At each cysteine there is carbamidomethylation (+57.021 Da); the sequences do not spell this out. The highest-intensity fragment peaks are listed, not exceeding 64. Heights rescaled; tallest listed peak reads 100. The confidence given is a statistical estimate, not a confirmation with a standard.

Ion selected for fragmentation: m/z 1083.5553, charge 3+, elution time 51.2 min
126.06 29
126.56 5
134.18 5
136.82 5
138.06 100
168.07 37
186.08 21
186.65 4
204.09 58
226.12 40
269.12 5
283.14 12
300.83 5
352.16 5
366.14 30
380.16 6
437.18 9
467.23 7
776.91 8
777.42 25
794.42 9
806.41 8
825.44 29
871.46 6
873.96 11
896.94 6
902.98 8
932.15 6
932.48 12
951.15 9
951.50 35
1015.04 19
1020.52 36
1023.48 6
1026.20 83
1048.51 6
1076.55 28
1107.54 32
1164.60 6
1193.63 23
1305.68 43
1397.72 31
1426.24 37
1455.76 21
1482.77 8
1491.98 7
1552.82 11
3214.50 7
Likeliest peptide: GNPQGPSPQGGNKPQGPPPPPGKPQGPPPQGGNK selected as M+1, 90%
Calculated mass: 3246.6283 Da | Share of listed intensity explained: 42% | Bond coverage: 13 of 33 | Taxon: Homo sapiens | Order not shown by the fragments: G1-N2, P6-S7, P8-G10, G11-K13, P14-G16, P20-K23, P24-G26, P27-K34
Fragment matches:
  269.12 b3
  283.14 internal PQG
  380.16 b4-NH3
  437.18 b5-NH3
  467.23 internal PQGPS
  776.91 y16++
  777.42 y16++ M+1
  794.42 y8
  825.44 y17++
  873.96 y18++
  896.94 b19++
  1015.04 y21++
  1026.20 y32+++
  1076.55 y11
  1164.60 y24++
  1305.68 y27++
  1397.72 y29++
  1426.24 y30++
  1455.76 y15
  1552.82 y16

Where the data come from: The sample originates from Homo sapiens. Conditions of this sample: material: stimulated saliva; extract: LysC and trypsin digest; method: nano-LC C18 reversed phase, Q Exactive HF, top12 DDA HCD. The method of fragmentation was HCD.